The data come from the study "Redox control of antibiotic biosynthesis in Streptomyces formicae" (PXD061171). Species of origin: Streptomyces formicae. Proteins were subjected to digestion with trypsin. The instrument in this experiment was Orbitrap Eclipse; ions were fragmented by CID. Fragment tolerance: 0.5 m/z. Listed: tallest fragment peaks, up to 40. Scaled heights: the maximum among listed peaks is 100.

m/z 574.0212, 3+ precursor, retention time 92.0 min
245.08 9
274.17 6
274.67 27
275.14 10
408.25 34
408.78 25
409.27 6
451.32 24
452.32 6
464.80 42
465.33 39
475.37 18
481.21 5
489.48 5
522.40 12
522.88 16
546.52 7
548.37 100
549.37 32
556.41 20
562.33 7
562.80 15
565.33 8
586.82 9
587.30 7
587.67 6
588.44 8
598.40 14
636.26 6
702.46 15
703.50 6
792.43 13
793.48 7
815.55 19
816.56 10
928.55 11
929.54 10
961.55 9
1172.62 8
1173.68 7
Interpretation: (tmtpro)-GLINLLDEPK(tmtpro)
Conf.: very strong
PTMs: a TMTpro tag on the N-terminus and a TMTpro tag on K10; Formula: C66[13C]14H136N14[15N]4O22; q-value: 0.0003; Observed mass: 1719.042 Da; Residues the ladder does not order: G1-L2
What each peak is:
245.08 9 none
274.17 6 none
274.67 27 y2²⁺
275.14 10 none
408.25 34 b5²⁺
408.78 25 none
409.27 6 none
451.32 24 y1
452.32 6 y1+i
464.80 42 b6²⁺
465.33 39 none
475.37 18 b2
481.21 5 none
489.48 5 none
522.40 12 b7²⁺
522.88 16 none
546.52 7 none
548.37 100 y2
549.37 32 y2+i
556.41 20 none
562.33 7 none
562.80 15 none
565.33 8 none
586.82 9 b8²⁺
587.30 7 none
587.67 6 none
588.44 8 b3
598.40 14 none
636.26 6 none
702.46 15 b4
703.50 6 b4+i
792.43 13 y4
793.48 7 y4+i
815.55 19 b5
816.56 10 b5+i
928.55 11 b6
929.54 10 none
961.55 9 none
1172.62 8 b8
1173.68 7 none